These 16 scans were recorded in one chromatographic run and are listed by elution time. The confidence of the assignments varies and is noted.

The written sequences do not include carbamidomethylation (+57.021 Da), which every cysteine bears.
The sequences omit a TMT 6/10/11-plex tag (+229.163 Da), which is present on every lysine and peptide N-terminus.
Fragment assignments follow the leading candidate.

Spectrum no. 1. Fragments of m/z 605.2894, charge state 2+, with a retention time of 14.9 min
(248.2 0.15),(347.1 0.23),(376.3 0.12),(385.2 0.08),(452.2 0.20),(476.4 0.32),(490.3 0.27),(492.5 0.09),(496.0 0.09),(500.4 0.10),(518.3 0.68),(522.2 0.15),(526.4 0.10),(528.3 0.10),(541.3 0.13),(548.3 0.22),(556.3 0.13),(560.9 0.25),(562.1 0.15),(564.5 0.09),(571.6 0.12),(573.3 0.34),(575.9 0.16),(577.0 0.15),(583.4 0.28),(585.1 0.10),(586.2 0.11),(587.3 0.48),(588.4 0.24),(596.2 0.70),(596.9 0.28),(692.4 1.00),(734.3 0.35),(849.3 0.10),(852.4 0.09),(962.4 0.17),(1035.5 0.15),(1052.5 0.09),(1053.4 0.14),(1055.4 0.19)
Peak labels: y4+ at 518.3, y6+ at 734.3, y7+ at 849.3, b2+ at 476.4, b4+ at 692.4, b7+ at 1035.5, precursor-H2O++ at 596.2
Leading candidate: MDTDQNTR (prob. 98%)
Calculated mass: 1208.5658 Da
Explained intensity: 37%
Backbone bonds with an ion: 4 of 7
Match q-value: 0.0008
Neutral mass: 1208.564 Da

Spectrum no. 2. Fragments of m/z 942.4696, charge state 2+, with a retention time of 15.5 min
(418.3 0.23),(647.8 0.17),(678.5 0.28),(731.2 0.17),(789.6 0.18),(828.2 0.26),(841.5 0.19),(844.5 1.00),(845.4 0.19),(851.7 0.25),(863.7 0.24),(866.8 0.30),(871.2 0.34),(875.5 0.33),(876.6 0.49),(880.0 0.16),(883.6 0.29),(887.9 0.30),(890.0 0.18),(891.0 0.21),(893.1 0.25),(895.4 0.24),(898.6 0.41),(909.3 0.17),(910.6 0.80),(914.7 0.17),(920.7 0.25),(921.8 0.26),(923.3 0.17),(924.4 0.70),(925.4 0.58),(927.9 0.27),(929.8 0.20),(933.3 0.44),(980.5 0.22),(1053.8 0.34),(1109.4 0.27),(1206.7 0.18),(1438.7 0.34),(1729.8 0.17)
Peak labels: y5+ at 678.5, y7+ at 893.1, y8+ at 980.5, y9+ at 1109.4, y14+ at 1438.7, b11+ at 1206.7, y7-H2O+ at 875.5, a2+ at 418.3, precursor-H2O++ at 933.3
Leading candidate: SEGGGTGESSQGGTSK (prob. 90%)
Calculated mass: 1882.9274 Da
Explained intensity: 21%
Backbone bonds with an ion: 5 of 15
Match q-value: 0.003
Neutral mass: 1882.925 Da

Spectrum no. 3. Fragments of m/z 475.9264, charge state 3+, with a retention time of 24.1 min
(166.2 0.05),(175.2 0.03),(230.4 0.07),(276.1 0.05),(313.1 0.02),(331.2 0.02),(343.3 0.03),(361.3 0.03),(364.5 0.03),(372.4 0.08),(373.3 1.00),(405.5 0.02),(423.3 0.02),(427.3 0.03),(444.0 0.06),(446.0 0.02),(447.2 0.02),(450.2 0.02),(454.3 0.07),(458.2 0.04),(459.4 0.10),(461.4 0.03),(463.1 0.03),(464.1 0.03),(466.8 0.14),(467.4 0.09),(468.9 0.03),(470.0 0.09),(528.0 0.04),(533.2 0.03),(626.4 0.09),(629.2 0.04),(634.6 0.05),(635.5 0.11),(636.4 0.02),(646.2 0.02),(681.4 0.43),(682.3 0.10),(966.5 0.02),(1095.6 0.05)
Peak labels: y1+ at 175.2, y2+ at 331.2, y2++ at 166.2, y5+ at 646.2, y6++ at 373.3, y9++ at 528.0, b2+ at 372.4, b5+ at 681.4, b8+ at 966.5, b9+ at 1095.6, b10++ at 626.4, precursor-H2O+++ at 470.0, b5+ 13C at 682.3
Leading candidate: AAPPDVGEERR (prob. 99%)
Calculated mass: 1424.7575 Da
Explained intensity: 62%
Backbone bonds with an ion: 6 of 10
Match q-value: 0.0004
Neutral mass: 1424.757 Da

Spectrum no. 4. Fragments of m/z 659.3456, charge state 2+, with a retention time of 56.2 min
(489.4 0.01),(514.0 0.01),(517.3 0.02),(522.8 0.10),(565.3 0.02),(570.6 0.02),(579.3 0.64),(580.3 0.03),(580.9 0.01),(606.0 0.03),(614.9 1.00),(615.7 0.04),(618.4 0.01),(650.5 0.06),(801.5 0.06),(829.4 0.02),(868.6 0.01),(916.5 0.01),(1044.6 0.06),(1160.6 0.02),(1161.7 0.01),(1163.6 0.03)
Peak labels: b5+ at 801.5, b6+ at 916.5, b7+ at 1044.6, b7++ at 522.8, precursor-H2O++ at 650.5
Leading candidate: SQENIDQLAA (prob. 90%)
Calculated mass: 1316.6775 Da
Explained intensity: 13%
Backbone bonds with an ion: 3 of 9
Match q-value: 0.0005
Neutral mass: 1316.677 Da

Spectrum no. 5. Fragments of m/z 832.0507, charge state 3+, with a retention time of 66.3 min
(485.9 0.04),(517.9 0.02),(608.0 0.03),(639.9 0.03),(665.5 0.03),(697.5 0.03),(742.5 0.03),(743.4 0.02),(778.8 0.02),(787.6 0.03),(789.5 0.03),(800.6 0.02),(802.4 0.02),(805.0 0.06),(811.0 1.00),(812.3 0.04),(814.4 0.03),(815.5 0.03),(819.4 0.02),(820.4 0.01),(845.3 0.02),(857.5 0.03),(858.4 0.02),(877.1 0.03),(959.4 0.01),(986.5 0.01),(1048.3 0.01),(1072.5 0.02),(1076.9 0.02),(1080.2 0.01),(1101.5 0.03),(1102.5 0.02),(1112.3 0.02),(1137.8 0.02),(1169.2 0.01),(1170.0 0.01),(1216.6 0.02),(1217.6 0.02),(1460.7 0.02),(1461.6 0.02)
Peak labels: y9++ at 517.9, y11++ at 639.9, y12++ at 697.5, y15++ at 877.1, b5+ at 742.5, b6+ at 857.5, b7+ at 986.5, b8+ at 1101.5, b9+ at 1216.6, b11+ at 1460.7, b12++ at 787.6, b18++ at 1112.3, b6+ 13C at 858.4, b8+ 13C at 1102.5, b9+ 13C at 1217.6, b11+ 13C at 1461.6
Leading candidate: GIINDDEDDEDLM[+15.9949]MASGRPR (prob. 45%); else GIINDDEDDEDLMM[+15.9949]ASGRPR (prob. 45%)
Same sequence; the site is what is uncertain.
Neutral mass: 2493.130 Da

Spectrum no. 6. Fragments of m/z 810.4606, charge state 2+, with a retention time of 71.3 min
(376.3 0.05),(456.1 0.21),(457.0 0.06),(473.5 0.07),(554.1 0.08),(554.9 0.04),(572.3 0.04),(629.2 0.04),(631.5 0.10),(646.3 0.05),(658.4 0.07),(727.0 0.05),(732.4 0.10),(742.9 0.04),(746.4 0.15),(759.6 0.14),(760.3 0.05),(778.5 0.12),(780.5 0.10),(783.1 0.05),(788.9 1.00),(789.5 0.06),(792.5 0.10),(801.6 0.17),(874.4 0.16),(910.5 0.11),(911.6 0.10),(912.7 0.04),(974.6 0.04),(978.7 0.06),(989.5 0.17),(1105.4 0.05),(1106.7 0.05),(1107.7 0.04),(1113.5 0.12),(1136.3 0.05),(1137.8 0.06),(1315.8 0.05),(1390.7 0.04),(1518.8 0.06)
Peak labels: y3+ at 631.5, y4+ at 746.4, y6+ at 974.6, b3+ at 646.3, b4+ at 759.6, b5+ at 874.4, b6+ at 989.5, precursor-H2O++ at 801.6
Leading candidate: WTELDDVKR (prob. 98%)
Calculated mass: 1618.9085 Da
Explained intensity: 24%
Backbone bonds with an ion: 4 of 8
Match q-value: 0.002
Neutral mass: 1618.907 Da

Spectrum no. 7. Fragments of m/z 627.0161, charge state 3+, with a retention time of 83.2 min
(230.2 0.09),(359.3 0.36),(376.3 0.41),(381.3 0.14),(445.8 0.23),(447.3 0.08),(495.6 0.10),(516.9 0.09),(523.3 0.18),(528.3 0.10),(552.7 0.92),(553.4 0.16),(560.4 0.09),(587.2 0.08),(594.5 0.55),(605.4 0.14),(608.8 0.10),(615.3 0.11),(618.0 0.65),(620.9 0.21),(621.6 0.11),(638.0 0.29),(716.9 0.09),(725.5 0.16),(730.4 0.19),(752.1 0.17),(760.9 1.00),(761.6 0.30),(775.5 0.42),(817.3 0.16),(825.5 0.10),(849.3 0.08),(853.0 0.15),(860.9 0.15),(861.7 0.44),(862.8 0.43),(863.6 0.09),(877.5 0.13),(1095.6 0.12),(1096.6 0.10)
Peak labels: y3+ at 359.3, y5+ at 605.4, y7+ at 775.5, b3+ at 761.6, b3++ at 381.3, b6++ at 552.7, b8++ at 638.0, b10++ at 760.9, b12++ at 853.0, y5-H2O+ at 587.2, y11-H2O++ at 594.5, b10-H2O++ at 752.1, y8++ or b4++ at 445.8, y9++ or b5++ at 495.6
Leading candidate: SKSEVDGLMDLAR (prob. 99%)
Calculated mass: 1878.0286 Da
Explained intensity: 51%
Backbone bonds with an ion: 5 of 12
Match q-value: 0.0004
Neutral mass: 1878.026 Da

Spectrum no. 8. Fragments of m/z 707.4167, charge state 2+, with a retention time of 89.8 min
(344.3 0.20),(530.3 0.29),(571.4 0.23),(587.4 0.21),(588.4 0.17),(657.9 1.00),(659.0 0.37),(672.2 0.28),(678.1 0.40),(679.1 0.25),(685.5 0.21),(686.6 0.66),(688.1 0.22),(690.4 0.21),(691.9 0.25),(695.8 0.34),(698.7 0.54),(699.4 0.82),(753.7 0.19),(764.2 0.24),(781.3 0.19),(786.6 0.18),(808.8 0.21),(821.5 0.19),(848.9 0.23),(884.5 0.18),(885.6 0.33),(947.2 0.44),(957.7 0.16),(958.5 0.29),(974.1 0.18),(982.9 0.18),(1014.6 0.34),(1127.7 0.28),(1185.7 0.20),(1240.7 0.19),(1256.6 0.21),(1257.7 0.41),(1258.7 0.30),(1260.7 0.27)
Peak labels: y4+ at 530.3, y8+ at 957.7, b1+ at 344.3, b6+ at 884.5, precursor-H2O++ at 698.7
Leading candidate: NLLQGEELLR (prob. 98%)
Calculated mass: 1412.8190 Da
Explained intensity: 11%
Backbone bonds with an ion: 3 of 9
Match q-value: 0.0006
Neutral mass: 1412.819 Da

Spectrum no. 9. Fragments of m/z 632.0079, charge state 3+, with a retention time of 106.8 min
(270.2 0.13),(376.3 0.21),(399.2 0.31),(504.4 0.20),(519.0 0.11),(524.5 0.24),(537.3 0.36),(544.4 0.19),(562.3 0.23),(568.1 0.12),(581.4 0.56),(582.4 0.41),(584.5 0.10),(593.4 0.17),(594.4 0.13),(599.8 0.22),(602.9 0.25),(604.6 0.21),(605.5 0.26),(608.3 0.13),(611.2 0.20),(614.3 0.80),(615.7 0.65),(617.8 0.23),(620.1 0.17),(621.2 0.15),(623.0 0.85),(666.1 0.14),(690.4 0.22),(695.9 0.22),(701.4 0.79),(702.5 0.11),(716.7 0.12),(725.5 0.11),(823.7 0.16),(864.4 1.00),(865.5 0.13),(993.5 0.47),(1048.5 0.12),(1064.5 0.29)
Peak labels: y1+ at 376.3, y2+ at 504.4, y3+ at 690.4, y6+ at 1048.5, b7++ at 537.3, b8++ at 602.9, b9++ at 695.9, a3+ at 593.4
Leading candidate: YPMPQNLMWQK (prob. 90%)
Calculated mass: 1893.0047 Da
Explained intensity: 15%
Backbone bonds with an ion: 5 of 10
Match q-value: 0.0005
Neutral mass: 1893.002 Da

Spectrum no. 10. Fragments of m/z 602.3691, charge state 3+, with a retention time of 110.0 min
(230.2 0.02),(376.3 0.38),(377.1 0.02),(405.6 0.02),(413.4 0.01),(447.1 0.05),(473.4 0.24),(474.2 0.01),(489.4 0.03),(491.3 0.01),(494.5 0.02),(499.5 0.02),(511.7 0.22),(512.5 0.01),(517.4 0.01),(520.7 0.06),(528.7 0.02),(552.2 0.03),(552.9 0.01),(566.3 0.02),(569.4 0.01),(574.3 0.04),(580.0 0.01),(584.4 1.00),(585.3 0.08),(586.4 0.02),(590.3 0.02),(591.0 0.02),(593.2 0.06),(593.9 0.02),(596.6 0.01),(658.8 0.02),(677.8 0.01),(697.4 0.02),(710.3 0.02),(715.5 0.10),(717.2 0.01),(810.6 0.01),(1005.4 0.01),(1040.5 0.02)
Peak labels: y1+ at 376.3, y2+ at 489.4, b8++ at 552.2, b10++ at 658.8, b11++ at 715.5, y1+ 13C at 377.1
Leading candidate: LLIQAGYDVNIK (prob. 90%)
Calculated mass: 1804.0864 Da
Explained intensity: 21%
Backbone bonds with an ion: 3 of 11
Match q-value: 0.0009
Neutral mass: 1804.085 Da

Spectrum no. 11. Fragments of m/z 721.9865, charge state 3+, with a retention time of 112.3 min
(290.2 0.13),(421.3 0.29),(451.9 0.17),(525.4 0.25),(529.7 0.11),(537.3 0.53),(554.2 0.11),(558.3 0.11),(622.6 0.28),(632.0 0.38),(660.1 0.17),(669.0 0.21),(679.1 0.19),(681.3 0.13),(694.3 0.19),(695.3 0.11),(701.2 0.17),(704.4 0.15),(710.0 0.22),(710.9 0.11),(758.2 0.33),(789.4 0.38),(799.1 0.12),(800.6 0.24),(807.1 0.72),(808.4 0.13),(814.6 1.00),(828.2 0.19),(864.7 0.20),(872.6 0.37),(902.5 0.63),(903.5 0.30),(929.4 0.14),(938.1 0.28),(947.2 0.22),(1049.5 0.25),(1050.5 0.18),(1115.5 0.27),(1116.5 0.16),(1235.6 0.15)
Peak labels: y2+ at 290.2, y3+ at 421.3, y5+ at 681.3, y7+ at 929.4, y8++ at 529.7, y9+ at 1115.5, y9++ at 558.3, y10++ at 632.0, b5+ at 789.4, b6+ at 902.5, b6++ at 451.9, b7+ at 1049.5, b7++ at 525.4, b8++ at 554.2, b9+ at 1235.6, b10++ at 669.0, b12++ at 807.1, b13++ at 872.6, b14++ at 938.1, y13-H2O++ at 808.4, b10-H2O++ at 660.1, b6+ 13C at 903.5, b7+ 13C at 1050.5, y9+ 13C at 1116.5
Leading candidate: TEAEELFGETM[+15.9949]EMMDR (prob. 90%); else TEAEELFGETMEM[+15.9949]MDR (prob. 5%)
Same sequence; the site is what is uncertain.
Calculated mass: 2162.9373 Da
Explained intensity: 59%
Backbone bonds with an ion: 10 of 15
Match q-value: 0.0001
Neutral mass: 2162.938 Da

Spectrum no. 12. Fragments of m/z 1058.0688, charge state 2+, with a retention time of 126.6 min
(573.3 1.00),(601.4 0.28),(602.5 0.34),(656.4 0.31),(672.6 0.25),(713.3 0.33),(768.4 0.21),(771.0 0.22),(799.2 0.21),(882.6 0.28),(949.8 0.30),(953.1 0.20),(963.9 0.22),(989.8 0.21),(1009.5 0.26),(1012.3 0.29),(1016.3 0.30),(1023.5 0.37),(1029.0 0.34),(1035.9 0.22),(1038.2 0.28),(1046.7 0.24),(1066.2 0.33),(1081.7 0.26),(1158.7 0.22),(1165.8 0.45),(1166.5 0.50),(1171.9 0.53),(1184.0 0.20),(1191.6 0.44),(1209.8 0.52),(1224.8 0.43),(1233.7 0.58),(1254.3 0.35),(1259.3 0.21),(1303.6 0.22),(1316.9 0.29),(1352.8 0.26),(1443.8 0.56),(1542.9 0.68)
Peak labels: y6+ at 713.3, y8+ at 1023.5, y10+ at 1233.7, y12+ at 1443.8, y13+ at 1542.9, b3+ at 573.3, b4+ at 672.6, b6+ at 882.6
Leading candidate: VEDVPIPIYFPPESQR (prob. 90%)
Calculated mass: 2114.1251 Da
Explained intensity: 30%
Backbone bonds with an ion: 5 of 15
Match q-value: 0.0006
Neutral mass: 2114.123 Da

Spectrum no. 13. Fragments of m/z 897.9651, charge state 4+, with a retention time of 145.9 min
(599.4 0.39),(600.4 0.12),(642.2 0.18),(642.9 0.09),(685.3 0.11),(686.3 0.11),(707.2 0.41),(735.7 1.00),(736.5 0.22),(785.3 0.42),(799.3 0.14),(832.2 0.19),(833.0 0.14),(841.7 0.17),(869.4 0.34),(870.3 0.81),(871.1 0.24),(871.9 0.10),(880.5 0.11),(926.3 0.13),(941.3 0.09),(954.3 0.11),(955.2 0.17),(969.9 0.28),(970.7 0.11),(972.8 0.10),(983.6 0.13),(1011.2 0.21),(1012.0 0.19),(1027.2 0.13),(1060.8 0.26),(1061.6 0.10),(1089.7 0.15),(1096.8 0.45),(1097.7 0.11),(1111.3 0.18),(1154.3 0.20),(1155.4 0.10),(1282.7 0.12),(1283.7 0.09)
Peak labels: y10++ at 707.2, y11++ at 735.7, y12++ at 785.3, y14++ at 870.3, y16++ at 941.3, y17++ at 969.9, y18++ at 1027.2, y20++ at 1154.3, b3+ at 599.4, b7+ at 983.6, b8+ at 1096.8, b9+ at 1282.7, b15++ at 926.3, b16++ at 954.3, b17++ at 1011.2, b18++ at 1060.8, b14-H3PO4++ or y13++ at 841.7, b3+ 13C at 600.4, b8+ 13C at 1097.7, b9+ 13C at 1283.7
Leading candidate: QLQPASELWSS[+79.9663]DGAAGLVGSLQEVTIHEK (prob. 80%); else QLQPASELWS[+79.9663]SDGAAGLVGSLQEVTIHEK (prob. 20%)
Same sequence; the site is what is uncertain.
Neutral mass: 3587.831 Da

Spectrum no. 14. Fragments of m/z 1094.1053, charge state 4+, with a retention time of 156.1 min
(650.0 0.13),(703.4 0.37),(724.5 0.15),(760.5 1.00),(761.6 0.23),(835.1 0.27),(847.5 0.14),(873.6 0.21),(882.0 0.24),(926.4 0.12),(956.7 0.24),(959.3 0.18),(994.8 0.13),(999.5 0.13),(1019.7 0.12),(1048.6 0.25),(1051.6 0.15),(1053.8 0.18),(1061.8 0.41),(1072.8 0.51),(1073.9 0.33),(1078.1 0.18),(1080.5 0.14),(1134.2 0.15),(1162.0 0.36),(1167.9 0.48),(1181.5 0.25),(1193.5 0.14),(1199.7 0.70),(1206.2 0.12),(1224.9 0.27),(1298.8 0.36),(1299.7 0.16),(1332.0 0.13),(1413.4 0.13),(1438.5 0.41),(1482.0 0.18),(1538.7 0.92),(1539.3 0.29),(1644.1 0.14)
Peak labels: y4+ at 703.4, y5+ at 760.5, y6+ at 873.6, y10+ at 1298.8, y10++ at 650.0, y18++ at 1078.1, b6+ at 847.5, b18++ at 1061.8, b25++ at 1438.5, b27++ at 1538.7, y7-H2O+ at 956.7, b26++ or y12-NH3+ at 1482.0, y5+ 13C at 761.6, y10+ 13C at 1299.7
Leading candidate: NSFGVIPSTPLAIHTPLM[+15.9949]PNQSIDVSLPLNTLGPVMK (prob. 90%)
Calculated mass: 4372.3944 Da
Explained intensity: 45%
Backbone bonds with an ion: 8 of 36
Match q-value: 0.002
Neutral mass: 4372.392 Da

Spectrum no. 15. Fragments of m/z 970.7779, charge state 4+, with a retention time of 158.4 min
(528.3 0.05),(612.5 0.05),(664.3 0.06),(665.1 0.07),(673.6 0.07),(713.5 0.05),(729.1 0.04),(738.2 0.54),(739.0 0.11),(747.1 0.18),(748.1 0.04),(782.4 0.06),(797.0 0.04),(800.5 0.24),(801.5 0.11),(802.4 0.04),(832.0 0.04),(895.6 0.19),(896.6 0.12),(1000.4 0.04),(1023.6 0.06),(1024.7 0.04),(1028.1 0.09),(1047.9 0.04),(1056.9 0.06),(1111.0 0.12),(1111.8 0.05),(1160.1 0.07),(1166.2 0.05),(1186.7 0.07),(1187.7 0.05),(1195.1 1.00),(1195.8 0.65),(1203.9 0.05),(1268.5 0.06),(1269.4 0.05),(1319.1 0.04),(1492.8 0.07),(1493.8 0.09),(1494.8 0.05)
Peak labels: y5+ at 612.5, y8+ at 895.6, y9+ at 1023.6, y10+ at 1186.7, y21++ at 1111.0, y23++ at 1195.1, y24++ at 1268.5, y25++ at 1319.1, b4+ at 713.5, b5+ at 800.5, b11+ at 1492.8, b11++ at 747.1, b26++ at 1493.8, b5-H2O+ at 782.4, b5+ 13C at 801.5, y8+ 13C at 896.6, y9+ 13C at 1024.7, y10+ 13C at 1187.7
Leading candidate: LPCLSPPSYTFPAPAAVIPTEAAIYQPSVILNPR (prob. 90%)
Calculated mass: 3879.0848 Da
Explained intensity: 53%
Backbone bonds with an ion: 10 of 33
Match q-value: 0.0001
Neutral mass: 3879.082 Da

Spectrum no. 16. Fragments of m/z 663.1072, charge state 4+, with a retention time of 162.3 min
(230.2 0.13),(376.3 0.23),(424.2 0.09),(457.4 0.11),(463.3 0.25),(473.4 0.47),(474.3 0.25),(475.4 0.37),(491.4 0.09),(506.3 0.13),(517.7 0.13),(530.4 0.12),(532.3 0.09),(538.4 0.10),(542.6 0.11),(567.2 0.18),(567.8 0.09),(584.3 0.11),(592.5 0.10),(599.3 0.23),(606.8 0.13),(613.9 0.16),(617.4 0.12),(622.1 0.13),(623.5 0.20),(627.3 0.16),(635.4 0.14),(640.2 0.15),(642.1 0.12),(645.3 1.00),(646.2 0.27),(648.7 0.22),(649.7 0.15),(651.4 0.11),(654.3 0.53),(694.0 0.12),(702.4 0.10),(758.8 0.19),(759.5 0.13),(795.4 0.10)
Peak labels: y1+ at 376.3, y2+ at 463.3, y11++ at 702.4
Leading candidate: AM[+15.9949]DLDQDVLSALAEVEQLSK (prob. 90%)
Calculated mass: 2648.3984 Da
Explained intensity: 8%
Backbone bonds with an ion: 3 of 19
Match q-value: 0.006
Neutral mass: 2648.400 Da

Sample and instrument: Taxonomy: Homo sapiens. Experimental condition: fraction: 5. Proteins were digested with trypsin. Spectra were recorded on Orbitrap Fusion Lumos using CID fragmentation. Fragment masses are of low resolution, good to about 0.5 m/z.